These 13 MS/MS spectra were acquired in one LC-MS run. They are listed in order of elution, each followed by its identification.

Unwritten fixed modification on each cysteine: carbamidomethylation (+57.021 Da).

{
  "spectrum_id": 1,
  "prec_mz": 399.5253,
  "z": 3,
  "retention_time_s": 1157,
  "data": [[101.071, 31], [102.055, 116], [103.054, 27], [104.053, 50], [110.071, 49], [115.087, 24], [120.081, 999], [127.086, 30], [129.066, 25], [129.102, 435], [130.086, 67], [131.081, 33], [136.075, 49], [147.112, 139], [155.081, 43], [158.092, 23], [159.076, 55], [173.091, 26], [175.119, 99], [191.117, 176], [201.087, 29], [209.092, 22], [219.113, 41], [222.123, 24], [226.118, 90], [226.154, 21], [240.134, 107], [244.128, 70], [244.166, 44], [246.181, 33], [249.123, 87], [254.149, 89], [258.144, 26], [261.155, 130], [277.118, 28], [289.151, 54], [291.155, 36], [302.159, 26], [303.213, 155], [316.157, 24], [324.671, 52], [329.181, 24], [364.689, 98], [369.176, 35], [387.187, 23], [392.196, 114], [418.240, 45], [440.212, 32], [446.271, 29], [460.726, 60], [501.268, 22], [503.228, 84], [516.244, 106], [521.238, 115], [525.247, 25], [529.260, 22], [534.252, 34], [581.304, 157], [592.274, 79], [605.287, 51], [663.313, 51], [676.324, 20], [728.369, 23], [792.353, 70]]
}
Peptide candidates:
1) FEKEAAEMNK | 0.99
Precursor error: -0.2 ppm | Bonds covered: 9 of 9 | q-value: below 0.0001 | Residues whose order the peaks leave open: none
Assigned peaks: 147.112 [y1] | 261.155 [y2] | 131.081 [y2^2] | 392.196 [y3] | 521.238 [y4] | 592.274 [y5] | 663.313 [y6] | 792.353 [y7] | 460.726 [y8^2] | 525.247 [y9^2] | 277.118 [b2] | 534.252 [b4] | 605.287 [b5] | 676.324 [b6] | 129.102 [y1-H2O] | 130.086 [y1-NH3] | 244.128 [y2-NH3] | 503.228 [y4-H2O] | 516.244 [b4-H2O] | 249.123 [a2] | 173.091 [int(EA-CO)] | 201.087 [int(EA)] | 240.134 [int(EK-H2O)] | 258.144 [int(EK)] | 329.181 [int(KEA)] | 369.176 [int(EKE-H2O)] | 387.187 [int(EKE)] | 102.055 [imm(E)] | 104.053 [imm(M)] | 120.081 [imm(F)]

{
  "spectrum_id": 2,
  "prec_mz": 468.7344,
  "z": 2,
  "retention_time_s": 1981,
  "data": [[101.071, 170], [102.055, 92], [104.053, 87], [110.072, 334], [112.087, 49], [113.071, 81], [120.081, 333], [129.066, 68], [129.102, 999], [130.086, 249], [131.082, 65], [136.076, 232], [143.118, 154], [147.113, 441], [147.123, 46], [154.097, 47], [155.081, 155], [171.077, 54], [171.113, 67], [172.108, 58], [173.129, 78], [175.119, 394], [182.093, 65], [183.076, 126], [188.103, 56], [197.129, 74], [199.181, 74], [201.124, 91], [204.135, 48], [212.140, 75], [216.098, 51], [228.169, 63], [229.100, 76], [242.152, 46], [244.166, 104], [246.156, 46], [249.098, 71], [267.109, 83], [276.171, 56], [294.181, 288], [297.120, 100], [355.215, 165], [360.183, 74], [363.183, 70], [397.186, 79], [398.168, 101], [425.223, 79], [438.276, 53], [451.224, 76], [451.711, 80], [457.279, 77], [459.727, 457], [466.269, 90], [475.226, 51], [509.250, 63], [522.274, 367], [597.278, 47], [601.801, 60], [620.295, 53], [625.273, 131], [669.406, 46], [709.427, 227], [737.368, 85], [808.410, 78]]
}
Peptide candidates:
1) QANTPMFK | 0.99
Precursor error: +0.8 ppm | Bonds covered: 6 of 7 | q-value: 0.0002 | Organism: Marchantia polymorpha | Residues whose order the peaks leave open: N3-T4
Assigned peaks: 147.113 [y1] | 294.181 [y2] | 425.223 [y3] | 522.274 [y4] | 737.368 [y6] | 808.410 [y7] | 129.102 [y1-H2O] | 130.086 [y1-NH3] | 276.171 [y2-H2O] | 360.183 [y6-H2O^2] | 182.093 [b2-H2O] | 183.076 [b2-NH3] | 297.120 [b3-NH3] | 397.186 [b4-H2O] | 398.168 [b4-NH3] | 625.273 [b6-H2O] | 101.071 [a1] | 172.108 [a2] | 459.727 [parent-H2O^2] | 104.053 [imm(M)] | 120.081 [imm(F)]

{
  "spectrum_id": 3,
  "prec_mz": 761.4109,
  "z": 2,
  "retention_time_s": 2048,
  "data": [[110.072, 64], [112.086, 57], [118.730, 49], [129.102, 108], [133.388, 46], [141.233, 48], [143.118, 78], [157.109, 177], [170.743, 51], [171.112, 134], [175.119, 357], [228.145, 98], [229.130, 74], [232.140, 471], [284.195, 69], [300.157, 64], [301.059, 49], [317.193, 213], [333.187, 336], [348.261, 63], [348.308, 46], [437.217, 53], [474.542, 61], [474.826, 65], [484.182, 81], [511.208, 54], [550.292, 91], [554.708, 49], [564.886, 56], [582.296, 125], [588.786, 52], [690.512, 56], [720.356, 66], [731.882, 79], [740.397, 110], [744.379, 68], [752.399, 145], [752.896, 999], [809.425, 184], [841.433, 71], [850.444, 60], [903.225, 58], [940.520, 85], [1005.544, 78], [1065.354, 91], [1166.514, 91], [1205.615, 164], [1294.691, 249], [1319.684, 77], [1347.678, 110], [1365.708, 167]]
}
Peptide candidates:
1) RAPAGEVQPVAEAAR | 0.99
Precursor error: +0.9 ppm | Bonds covered: 7 of 14 | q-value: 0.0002 | Organism: Marchantia polymorpha | Residues whose order the peaks leave open: P3-E6, V7-Q8, P9-V10, A11-E12
Assigned peaks: 175.119 [y1] | 317.193 [y3] | 940.520 [y9] | 1365.708 [y14] | 228.145 [b2] | 582.296 [b6] | 809.425 [b8] | 1005.544 [b10] | 1205.615 [b12] | 157.109 [y1-H2O] | 229.130 [y2-NH3] | 752.399 [parent-H2O^2] | 752.896 [parent-NH3^2] | 143.118 [int(VA-CO)] | 171.112 [int(VA)] | 300.157 [int(VAE)] | 112.086 [imm(R-NH3)]

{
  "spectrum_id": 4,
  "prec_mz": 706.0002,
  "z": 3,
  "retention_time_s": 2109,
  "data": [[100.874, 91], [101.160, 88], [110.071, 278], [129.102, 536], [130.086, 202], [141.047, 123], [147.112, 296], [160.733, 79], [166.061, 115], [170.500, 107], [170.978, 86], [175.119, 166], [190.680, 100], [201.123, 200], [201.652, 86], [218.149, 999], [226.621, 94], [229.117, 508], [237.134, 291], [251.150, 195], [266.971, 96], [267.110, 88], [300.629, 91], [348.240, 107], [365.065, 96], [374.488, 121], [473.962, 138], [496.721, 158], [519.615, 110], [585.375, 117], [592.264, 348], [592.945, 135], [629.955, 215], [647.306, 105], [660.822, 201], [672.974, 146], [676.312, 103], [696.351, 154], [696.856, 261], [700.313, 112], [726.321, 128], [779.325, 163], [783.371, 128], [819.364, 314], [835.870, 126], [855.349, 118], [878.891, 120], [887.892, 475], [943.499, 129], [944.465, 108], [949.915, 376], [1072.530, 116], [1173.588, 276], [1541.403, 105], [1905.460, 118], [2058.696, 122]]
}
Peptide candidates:
1) VEIHDSDSKLHEETYDAK | 0.90
Precursor error: +1.5 ppm | Bonds covered: 9 of 17 | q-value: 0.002 | Residues whose order the peaks leave open: D5-D7, S8-L10, H11-E12, E13-D16
Assigned peaks: 147.112 [y1] | 218.149 [y2] | 726.321 [y6] | 496.721 [y8^2] | 660.822 [y11^2] | 819.364 [y14^2] | 887.892 [y15^2] | 592.264 [y15^3] | 629.955 [y16^3] | 672.974 [y17^3] | 229.117 [b2] | 949.915 [b16^2] | 129.102 [y1-H2O] | 130.086 [y1-NH3] | 878.891 [y15-H2O^2] | 201.123 [a2] | 700.313 [parent-NH3^3] | 251.150 [int(IH)] | 110.071 [imm(H)]

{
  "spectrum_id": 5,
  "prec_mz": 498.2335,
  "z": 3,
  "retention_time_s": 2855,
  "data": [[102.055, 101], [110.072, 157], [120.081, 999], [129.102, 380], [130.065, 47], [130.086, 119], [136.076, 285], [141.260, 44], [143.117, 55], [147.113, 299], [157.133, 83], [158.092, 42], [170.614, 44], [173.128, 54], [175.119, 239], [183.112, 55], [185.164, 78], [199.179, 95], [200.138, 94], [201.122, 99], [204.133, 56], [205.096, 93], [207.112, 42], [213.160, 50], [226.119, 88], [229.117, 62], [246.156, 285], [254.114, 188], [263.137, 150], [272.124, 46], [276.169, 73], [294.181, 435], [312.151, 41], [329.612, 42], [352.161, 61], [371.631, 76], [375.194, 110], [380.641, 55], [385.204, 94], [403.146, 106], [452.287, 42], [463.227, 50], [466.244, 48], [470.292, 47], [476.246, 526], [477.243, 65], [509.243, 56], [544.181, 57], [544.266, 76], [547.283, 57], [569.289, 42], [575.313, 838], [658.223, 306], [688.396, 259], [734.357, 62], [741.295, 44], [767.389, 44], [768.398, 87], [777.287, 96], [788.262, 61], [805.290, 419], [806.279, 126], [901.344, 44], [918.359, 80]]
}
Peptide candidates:
1) HSM(+15.99)GDNFLVTEAR | 0.99
Precursor error: +0.7 ppm | Bonds covered: 8 of 12 | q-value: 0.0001 | Residues whose order the peaks leave open: H1-D5
Assigned peaks: 175.119 [y1] | 246.156 [y2] | 375.194 [y3] | 476.246 [y4] | 575.313 [y5] | 688.396 [y6] | 544.181 [b5] | 658.223 [b6] | 329.612 [b6^2] | 805.290 [b7] | 403.146 [b7^2] | 158.092 [y1-NH3] | 741.295 [b7-CH4SO] | 788.262 [b7-NH3] | 901.344 [b8-NH3] | 173.128 [int(VT-CO)] | 183.112 [int(VT-H2O)] | 185.164 [int(LV-CO)] | 201.122 [int(VT)] | 213.160 [int(LV)] | 102.055 [imm(E)] | 110.072 [imm(H)] | 120.081 [imm(F)]

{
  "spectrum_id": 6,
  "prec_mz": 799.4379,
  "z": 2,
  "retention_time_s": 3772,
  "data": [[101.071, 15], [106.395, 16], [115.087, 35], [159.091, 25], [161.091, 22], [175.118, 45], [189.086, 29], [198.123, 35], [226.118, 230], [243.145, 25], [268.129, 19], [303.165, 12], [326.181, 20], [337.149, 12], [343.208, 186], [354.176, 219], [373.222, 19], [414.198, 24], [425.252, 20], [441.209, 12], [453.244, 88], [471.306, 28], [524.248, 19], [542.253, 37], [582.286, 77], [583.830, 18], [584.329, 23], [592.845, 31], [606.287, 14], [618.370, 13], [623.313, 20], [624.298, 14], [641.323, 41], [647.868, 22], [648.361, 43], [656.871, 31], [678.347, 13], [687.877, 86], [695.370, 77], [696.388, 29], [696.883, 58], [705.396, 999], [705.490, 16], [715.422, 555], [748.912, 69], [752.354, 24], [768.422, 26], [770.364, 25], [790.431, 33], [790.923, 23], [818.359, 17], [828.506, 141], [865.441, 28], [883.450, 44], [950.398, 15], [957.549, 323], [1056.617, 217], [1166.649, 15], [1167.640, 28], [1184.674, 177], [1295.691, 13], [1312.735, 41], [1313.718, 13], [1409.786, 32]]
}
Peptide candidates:
1) TSPQQVEIPFKPAR | 0.99
Precursor error: -0.7 ppm | Bonds covered: 12 of 13 | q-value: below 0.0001 | Organism: Marchantia polymorpha | Residues whose order the peaks leave open: P12-A13
Assigned peaks: 175.118 [y1] | 343.208 [y3] | 471.306 [y4] | 618.370 [y5] | 715.422 [y6] | 828.506 [y7] | 957.549 [y8] | 1056.617 [y9] | 1184.674 [y10] | 592.845 [y10^2] | 1312.735 [y11] | 656.871 [y11^2] | 1409.786 [y12] | 705.396 [y12^2] | 748.912 [y13^2] | 189.086 [b2] | 414.198 [b4] | 542.253 [b5] | 641.323 [b6] | 770.364 [b7] | 883.450 [b8] | 326.181 [y3-NH3] | 1167.640 [y10-NH3] | 583.830 [y10-H2O^2] | 584.329 [y10-NH3^2] | 647.868 [y11-H2O^2] | 648.361 [y11-NH3^2] | 696.388 [y12-H2O^2] | 696.883 [y12-NH3^2] | 268.129 [b3-H2O] | 524.248 [b5-H2O] | 623.313 [b6-H2O] | 624.298 [b6-NH3] | 752.354 [b7-H2O] | 865.441 [b8-H2O] | 161.091 [a2] | 790.431 [parent-H2O^2] | 790.923 [parent-NH3^2] | 198.123 [int(PQ-CO)] | 226.118 [int(PQ)] | 354.176 [int(PQQ)] | 373.222 [int(PFK)] | 441.209 [int(SPQQ)] | 453.244 [int(PQQV)] | 582.286 [int(PQQVE)] | 695.370 [int(PQQVEI)] | 101.071 [imm(Q)]

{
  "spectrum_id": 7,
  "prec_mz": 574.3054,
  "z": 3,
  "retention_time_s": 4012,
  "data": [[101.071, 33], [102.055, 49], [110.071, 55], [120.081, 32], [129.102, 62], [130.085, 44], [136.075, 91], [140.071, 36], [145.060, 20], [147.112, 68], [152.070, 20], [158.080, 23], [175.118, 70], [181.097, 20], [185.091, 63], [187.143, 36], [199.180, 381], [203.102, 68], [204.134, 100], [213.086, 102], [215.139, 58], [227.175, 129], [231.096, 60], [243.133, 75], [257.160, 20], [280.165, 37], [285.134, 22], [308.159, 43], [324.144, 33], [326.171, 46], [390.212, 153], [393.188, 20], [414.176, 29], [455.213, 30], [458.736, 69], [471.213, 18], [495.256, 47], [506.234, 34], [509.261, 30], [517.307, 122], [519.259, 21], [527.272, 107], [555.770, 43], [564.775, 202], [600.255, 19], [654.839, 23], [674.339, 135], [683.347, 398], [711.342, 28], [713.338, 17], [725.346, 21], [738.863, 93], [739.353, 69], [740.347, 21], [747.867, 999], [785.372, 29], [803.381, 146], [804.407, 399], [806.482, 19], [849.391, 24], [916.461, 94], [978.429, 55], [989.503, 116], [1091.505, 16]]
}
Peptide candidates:
1) ILEGYRPPYDATAVR | 0.99
Precursor error: -0.0 ppm | Bonds covered: 7 of 14 | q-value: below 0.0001 | Organism: Marchantia polymorpha | Residues whose order the peaks leave open: Y5-R6, P7-D10, A11-V14
Assigned peaks: 175.118 [y1] | 517.307 [y5] | 989.503 [y9] | 495.256 [y9^2] | 654.839 [y11^2] | 683.347 [y12^2] | 747.867 [y13^2] | 804.407 [y14^2] | 227.175 [b2] | 257.160 [y2-NH3] | 308.159 [y6-NH3^2] | 674.339 [y12-H2O^2] | 738.863 [y13-H2O^2] | 739.353 [y13-NH3^2] | 199.180 [a2] | 215.139 [int(LE-CO)] | 243.133 [int(LE)] | 506.234 [int(EGYR)] | 102.055 [imm(E)] | 136.075 [imm(Y)]
Probably co-isolated: ETLEFHWGK/2 at m/z 573.78, with 147.112 [y1] | 204.134 [y2] | 231.096 [b2] | 390.212 [y3] | 527.272 [y4] | 803.381 [y6] | 916.461 [y7]

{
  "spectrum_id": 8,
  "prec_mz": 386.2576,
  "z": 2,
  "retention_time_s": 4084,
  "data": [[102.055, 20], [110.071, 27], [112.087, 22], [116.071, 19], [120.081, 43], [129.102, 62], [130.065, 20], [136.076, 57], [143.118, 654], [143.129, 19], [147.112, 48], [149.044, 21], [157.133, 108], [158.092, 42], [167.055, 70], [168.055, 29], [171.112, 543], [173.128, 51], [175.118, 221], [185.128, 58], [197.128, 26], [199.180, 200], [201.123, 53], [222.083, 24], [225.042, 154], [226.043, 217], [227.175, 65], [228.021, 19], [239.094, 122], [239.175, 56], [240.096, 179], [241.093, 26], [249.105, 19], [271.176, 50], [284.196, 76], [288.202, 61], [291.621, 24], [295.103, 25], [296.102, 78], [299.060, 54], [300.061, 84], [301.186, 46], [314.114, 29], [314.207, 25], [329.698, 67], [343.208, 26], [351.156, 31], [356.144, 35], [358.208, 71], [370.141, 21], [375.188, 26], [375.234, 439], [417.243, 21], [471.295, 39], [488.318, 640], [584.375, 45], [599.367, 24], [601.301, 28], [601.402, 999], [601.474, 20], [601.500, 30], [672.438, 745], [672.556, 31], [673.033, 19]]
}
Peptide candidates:
1) VALLSLR | 0.99
Precursor error: -1.0 ppm | Bonds covered: 6 of 6 | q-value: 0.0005 | Organism: Marchantia polymorpha | Residues whose order the peaks leave open: none
Assigned peaks: 175.118 [y1] | 288.202 [y2] | 375.234 [y3] | 488.318 [y4] | 601.402 [y5] | 672.438 [y6] | 171.112 [b2] | 284.196 [b3] | 158.092 [y1-NH3] | 271.176 [y2-NH3] | 358.208 [y3-NH3] | 471.295 [y4-NH3] | 584.375 [y5-NH3] | 143.118 [a2] | 157.133 [int(AL-CO)] | 173.128 [int(LS-CO)] | 185.128 [int(AL)] | 199.180 [int(LL-CO)] | 201.123 [int(LS)] | 227.175 [int(LL)] | 314.207 [int(LLS)] | 112.087 [imm(R-NH3)]

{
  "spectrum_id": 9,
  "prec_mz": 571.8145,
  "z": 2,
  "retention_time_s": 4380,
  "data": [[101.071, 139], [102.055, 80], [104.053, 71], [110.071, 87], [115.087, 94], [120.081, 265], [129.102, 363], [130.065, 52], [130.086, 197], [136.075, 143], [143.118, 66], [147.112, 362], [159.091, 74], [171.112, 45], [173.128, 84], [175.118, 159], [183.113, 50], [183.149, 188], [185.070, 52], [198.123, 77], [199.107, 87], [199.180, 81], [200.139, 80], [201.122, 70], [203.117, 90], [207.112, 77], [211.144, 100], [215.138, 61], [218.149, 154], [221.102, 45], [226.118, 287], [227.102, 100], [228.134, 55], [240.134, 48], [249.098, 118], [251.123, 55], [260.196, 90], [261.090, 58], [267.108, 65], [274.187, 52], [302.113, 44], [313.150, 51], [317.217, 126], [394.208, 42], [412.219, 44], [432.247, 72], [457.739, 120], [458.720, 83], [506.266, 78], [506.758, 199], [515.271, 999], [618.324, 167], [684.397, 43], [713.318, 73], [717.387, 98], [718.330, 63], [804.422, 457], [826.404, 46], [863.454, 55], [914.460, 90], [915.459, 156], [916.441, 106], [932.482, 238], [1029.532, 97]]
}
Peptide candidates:
1) LPQSVWDVAK | 0.99
Precursor error: +1.1 ppm | Bonds covered: 9 of 9 | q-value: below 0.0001 | Residues whose order the peaks leave open: none
Assigned peaks: 147.112 [y1] | 218.149 [y2] | 317.217 [y3] | 432.247 [y4] | 618.324 [y5] | 717.387 [y6] | 804.422 [y7] | 932.482 [y8] | 1029.532 [y9] | 515.271 [y9^2] | 211.144 [b2] | 826.404 [b7] | 129.102 [y1-H2O] | 130.086 [y1-NH3] | 200.139 [y2-H2O] | 201.122 [y2-NH3] | 915.459 [y8-NH3] | 457.739 [y8-H2O^2] | 506.266 [y9-H2O^2] | 506.758 [y9-NH3^2] | 183.149 [a2] | 143.118 [int(VA-CO)] | 171.112 [int(VA)] | 198.123 [int(PQ-CO)] | 226.118 [int(PQ)] | 302.113 [int(WD)] | 313.150 [int(PQS)] | 412.219 [int(PQSV)] | 101.071 [imm(Q)] | 159.091 [imm(W)]

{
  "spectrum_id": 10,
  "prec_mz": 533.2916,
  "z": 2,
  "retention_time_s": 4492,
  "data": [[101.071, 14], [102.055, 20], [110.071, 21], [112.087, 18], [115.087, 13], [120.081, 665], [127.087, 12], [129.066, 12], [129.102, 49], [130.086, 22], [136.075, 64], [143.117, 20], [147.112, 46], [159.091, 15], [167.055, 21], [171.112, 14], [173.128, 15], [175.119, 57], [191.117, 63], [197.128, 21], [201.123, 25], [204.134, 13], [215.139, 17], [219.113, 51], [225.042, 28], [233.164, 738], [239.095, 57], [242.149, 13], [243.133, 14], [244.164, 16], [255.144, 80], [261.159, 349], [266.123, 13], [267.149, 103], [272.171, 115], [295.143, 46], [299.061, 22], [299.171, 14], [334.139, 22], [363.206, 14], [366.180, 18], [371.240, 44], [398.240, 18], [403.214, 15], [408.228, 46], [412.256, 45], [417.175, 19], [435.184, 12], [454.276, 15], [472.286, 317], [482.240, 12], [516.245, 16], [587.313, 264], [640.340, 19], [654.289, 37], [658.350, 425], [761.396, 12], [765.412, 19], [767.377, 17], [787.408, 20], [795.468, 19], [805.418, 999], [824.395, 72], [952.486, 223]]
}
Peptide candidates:
1) IFFADTVPR | 0.99
Precursor error: +3.0 ppm | Bonds covered: 8 of 8 | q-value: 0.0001 | Organism: Marchantia polymorpha | Residues whose order the peaks leave open: none
Assigned peaks: 175.119 [y1] | 272.171 [y2] | 371.240 [y3] | 472.286 [y4] | 587.313 [y5] | 658.350 [y6] | 805.418 [y7] | 403.214 [y7^2] | 952.486 [y8] | 261.159 [b2] | 408.228 [b3] | 255.144 [y2-NH3] | 454.276 [y4-H2O] | 640.340 [y6-H2O] | 787.408 [y7-H2O] | 233.164 [a2] | 173.128 [int(TV-CO)] | 191.117 [int(FA-CO)] | 197.128 [int(VP)] | 201.123 [int(TV)] | 219.113 [int(FA)] | 267.149 [int(FF-CO)] | 295.143 [int(FF)] | 334.139 [int(FAD)] | 366.180 [int(FFA)] | 435.184 [int(FADT)] | 112.087 [imm(R-NH3)] | 120.081 [imm(F)]

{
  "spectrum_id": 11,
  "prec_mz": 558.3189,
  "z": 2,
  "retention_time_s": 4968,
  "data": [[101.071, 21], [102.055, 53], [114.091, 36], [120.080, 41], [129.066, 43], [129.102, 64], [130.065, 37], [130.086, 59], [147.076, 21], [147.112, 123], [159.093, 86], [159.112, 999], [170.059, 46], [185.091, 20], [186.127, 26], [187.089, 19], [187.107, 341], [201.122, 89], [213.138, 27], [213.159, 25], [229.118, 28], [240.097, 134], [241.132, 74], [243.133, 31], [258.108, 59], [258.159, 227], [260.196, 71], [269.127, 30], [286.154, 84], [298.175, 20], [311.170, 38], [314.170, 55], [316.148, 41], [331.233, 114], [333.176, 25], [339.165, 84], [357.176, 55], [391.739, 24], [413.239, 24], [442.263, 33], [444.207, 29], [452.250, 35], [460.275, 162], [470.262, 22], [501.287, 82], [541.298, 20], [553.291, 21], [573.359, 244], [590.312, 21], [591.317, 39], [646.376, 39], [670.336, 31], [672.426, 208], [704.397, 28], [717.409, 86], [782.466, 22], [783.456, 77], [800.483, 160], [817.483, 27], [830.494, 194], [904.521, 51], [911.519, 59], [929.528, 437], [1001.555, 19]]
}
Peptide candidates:
1) SVEQVLEALK | 0.99
Precursor error: -0.1 ppm | Bonds covered: 8 of 9 | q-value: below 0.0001 | Organism: Marchantia polymorpha | Residues whose order the peaks leave open: S1-V2
Assigned peaks: 147.112 [y1] | 260.196 [y2] | 331.233 [y3] | 460.275 [y4] | 573.359 [y5] | 672.426 [y6] | 800.483 [y7] | 929.528 [y8] | 187.107 [b2] | 316.148 [b3] | 444.207 [b4] | 129.102 [y1-H2O] | 130.086 [y1-NH3] | 442.263 [y4-H2O] | 783.456 [y7-NH3] | 391.739 [y7-H2O^2] | 911.519 [y8-H2O] | 159.112 [a2] | 201.122 [int(VE-CO)] | 213.159 [int(VL)] | 229.118 [int(VE)] | 240.097 [int(EQ-H2O)] | 243.133 [int(LE)] | 258.108 [int(EQ)] | 314.170 [int(LEA)] | 339.165 [int(VEQ-H2O)] | 357.176 [int(VEQ)] | 413.239 [int(VLEA)] | 470.262 [int(EQVL)] | 101.071 [imm(Q)] | 102.055 [imm(E)]

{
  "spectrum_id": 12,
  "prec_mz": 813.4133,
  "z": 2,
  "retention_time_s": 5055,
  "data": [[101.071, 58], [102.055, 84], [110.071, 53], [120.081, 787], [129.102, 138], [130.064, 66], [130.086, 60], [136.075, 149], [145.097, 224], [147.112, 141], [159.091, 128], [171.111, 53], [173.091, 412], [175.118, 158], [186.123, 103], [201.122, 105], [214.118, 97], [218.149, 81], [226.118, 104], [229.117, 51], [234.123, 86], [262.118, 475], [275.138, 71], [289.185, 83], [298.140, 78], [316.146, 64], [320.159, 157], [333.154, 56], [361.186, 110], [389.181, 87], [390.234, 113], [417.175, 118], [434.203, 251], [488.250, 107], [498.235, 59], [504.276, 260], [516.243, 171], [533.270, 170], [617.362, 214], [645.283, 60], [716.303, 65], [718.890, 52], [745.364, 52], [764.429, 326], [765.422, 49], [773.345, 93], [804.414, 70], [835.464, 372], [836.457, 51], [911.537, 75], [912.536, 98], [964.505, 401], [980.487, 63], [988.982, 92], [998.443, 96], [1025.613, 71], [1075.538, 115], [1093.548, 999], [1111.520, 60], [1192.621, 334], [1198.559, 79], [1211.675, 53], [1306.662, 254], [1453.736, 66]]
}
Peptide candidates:
1) TAFNVEEAFINTAAK | 0.99
Precursor error: +1.5 ppm | Bonds covered: 13 of 14 | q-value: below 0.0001 | Residues whose order the peaks leave open: T1-A2
Assigned peaks: 147.112 [y1] | 218.149 [y2] | 289.185 [y3] | 390.234 [y4] | 504.276 [y5] | 617.362 [y6] | 764.429 [y7] | 835.464 [y8] | 964.505 [y9] | 1093.548 [y10] | 1192.621 [y11] | 1306.662 [y12] | 1453.736 [y13] | 173.091 [b2] | 320.159 [b3] | 434.203 [b4] | 533.270 [b5] | 129.102 [y1-H2O] | 130.086 [y1-NH3] | 201.122 [y2-NH3] | 1075.538 [y10-H2O] | 417.175 [b4-NH3] | 516.243 [b5-NH3] | 645.283 [b6-NH3] | 773.345 [b7-H2O] | 145.097 [a2] | 186.123 [int(NV-CO)] | 214.118 [int(NV)] | 229.117 [int(VE)] | 234.123 [int(FN-CO)] | 262.118 [int(FN)] | 333.154 [int(AFN)] | 361.186 [int(FNV)] | 102.055 [imm(E)] | 120.081 [imm(F)]

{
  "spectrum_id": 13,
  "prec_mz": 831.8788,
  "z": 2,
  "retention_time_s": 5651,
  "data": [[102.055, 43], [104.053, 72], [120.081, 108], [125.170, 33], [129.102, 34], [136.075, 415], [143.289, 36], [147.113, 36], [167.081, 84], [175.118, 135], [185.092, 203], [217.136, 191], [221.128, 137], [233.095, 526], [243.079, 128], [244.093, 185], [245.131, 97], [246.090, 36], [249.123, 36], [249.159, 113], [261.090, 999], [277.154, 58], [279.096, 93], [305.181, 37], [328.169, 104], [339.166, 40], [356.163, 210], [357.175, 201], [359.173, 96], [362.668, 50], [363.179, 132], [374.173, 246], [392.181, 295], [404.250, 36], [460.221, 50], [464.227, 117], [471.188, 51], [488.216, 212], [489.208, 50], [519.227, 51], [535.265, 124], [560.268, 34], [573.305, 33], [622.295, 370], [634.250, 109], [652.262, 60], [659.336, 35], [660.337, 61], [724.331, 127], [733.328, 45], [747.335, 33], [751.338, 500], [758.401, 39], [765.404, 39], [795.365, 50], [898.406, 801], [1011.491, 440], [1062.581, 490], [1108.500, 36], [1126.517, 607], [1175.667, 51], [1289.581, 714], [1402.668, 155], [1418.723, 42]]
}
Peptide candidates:
1) EMIYDLFESATGMR | 0.99
Precursor error: +0.1 ppm | Bonds covered: 11 of 13 | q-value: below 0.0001 | Residues whose order the peaks leave open: E1-M2, G12-M13
Assigned peaks: 175.118 [y1] | 363.179 [y3] | 464.227 [y4] | 535.265 [y5] | 622.295 [y6] | 751.338 [y7] | 898.406 [y8] | 1011.491 [y9] | 1126.517 [y10] | 1289.581 [y11] | 1402.668 [y12] | 261.090 [b2] | 374.173 [b3] | 652.262 [b5] | 733.328 [y7-H2O] | 1108.500 [y10-H2O] | 243.079 [b2-H2O] | 356.163 [b3-H2O] | 519.227 [b4-H2O] | 634.250 [b5-H2O] | 747.335 [b6-H2O] | 102.055 [a1] | 233.095 [a2] | 217.136 [int(MI-CO)] | 245.131 [int(MI)] | 249.159 [int(IY-CO)] | 277.154 [int(IY)] | 279.096 [int(YD)] | 392.181 [int(IYD)] | 104.053 [imm(M)] | 120.081 [imm(F)] | 136.075 [imm(Y)]

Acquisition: The sample was sourced from Marchantia polymorpha. Conditions of this sample: run type: fraction series; material: thallus with rhizoids; pooled conditions: Tak-1, Tak-2, Mpfer-1, Mpmri-1; extract: strong cation exchange fractionation; fraction: SCX fraction 8. Proteins were subjected to digestion with trypsin. Data were collected with HCD fragmentation on Q Exactive Plus.